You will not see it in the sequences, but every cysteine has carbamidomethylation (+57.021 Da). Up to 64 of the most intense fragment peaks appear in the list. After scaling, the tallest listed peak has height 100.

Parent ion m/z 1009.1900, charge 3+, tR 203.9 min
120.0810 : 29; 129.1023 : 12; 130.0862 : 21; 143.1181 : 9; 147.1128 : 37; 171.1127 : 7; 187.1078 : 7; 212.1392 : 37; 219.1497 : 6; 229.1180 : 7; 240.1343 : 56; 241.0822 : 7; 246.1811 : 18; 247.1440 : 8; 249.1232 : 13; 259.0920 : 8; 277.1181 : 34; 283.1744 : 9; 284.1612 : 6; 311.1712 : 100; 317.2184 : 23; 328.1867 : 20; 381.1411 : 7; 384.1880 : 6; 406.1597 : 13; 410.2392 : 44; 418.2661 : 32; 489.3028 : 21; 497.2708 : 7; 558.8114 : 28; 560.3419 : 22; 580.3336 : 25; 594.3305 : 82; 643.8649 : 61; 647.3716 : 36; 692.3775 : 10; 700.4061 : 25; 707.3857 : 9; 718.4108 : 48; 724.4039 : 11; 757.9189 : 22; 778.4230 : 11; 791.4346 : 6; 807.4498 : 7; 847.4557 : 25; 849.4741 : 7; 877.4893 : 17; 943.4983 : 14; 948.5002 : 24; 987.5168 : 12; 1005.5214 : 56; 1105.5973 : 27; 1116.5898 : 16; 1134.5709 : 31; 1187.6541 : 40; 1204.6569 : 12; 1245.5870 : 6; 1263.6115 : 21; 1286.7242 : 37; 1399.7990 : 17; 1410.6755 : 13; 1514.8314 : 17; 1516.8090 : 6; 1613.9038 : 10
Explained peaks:
- 147.1128: y1
- 246.1811: y2
- 317.2184: y3
- 418.2661: y4
- 489.3028: y5
- 560.3419: y6
- 647.3716: y7
- 718.4108: y8
- 847.4557: y9
- 948.5002: y10
- 1005.5214: y11
- 1134.5709: y12
- 1263.6115: y13
- 1410.6755: y14
- 129.1023: y1-H2O
- 130.0862: y1-NH3
- 700.4061: y8-H2O
- 987.5168: y11-H2O
- 1245.5870: y13-H2O
- 328.1867: internal-VLD
- 406.1597: internal-FEE
- 120.0810: imm F
Putative peptide: [+42.0106]-NLAVSQVVHKAVLDVFEEGTEASAATAVK 0.85 / NLAVSQVVHK[+42.0106]AVLDVFEEGTEASAATAVK 0.05
Localization is not certain.
Calculated mass: 3024.5768 Da
Explained intensity: 39%
Bonds covered: 14 of 28
Organism: Homo sapiens

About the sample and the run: The sample derives from Homo sapiens. Sample details: material: prostate tissue, FFPE radical prostatectomy; method: Super-SILAC spike-in standard, Q Exactive; extract: whole cell protein extract, FASP digest, SAX fractionation. The peptides result from digestion with trypsin. Fragmentation was done with HCD.